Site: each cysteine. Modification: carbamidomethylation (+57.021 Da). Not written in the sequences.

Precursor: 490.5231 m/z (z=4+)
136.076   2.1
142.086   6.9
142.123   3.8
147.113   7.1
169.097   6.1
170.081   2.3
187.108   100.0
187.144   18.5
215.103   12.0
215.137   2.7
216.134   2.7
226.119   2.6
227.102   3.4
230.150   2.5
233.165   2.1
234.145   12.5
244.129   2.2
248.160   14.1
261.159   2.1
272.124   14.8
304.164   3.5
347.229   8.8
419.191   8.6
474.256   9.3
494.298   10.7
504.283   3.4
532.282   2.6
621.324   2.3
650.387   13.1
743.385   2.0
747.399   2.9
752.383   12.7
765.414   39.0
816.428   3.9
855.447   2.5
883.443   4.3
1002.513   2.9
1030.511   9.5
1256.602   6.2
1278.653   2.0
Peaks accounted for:
147.11,y1
248.16,y2
474.26,y4
621.32,y5
1278.65,y10
752.38,y12^2
816.43,y13^2
215.14,b2
230.15,y2-H2O
743.39,y12-H2O^2
187.14,a2
Best hit: ITIKPQTDRWVFPETK (confidence 99%)
PTMs: none
Error: +0.4 ppm
Intensity explained: 21%
Order not fixed by the main ion series: I1-T2, P5-Q6, T7-V11, P13-E14

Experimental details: Protease used: trypsin. For these measurements the instrument was Q Exactive and fragmentation was done by HCD.